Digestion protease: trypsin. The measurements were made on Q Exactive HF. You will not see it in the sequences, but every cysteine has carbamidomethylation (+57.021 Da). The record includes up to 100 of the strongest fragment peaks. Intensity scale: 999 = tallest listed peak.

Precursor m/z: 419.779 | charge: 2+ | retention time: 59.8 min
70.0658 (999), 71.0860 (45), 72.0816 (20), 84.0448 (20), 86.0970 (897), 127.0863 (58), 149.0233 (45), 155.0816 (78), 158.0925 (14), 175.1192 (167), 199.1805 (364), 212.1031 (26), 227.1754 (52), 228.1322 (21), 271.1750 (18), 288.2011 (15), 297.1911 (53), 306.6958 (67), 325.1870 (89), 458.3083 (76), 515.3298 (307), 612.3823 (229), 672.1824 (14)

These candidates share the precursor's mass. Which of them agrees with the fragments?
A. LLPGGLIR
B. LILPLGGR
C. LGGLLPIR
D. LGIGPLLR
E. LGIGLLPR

LLPGGLIR (A). Matched fragment ions of the b and y series: 7 for A, 4 for B, 3 for C, 2 for D and 1 for E.

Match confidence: 99%
Peak annotations: 70.0658 is Imm-P, 86.0970 is Imm-L/I, 127.0863 is int. PG-CO, 155.0816 is int. PG, 158.0925 is y1-NH3, 175.1192 is y1, 199.1805 is a2, 212.1031 is int. PGG, 227.1754 is b2, 228.1322 is int. GGL, 271.1750 is y2-NH3, 288.2011 is y2, 306.6958 is y6 2+, 325.1870 is int. LPGG, 458.3083 is y4, 515.3298 is y5, 612.3823 is y6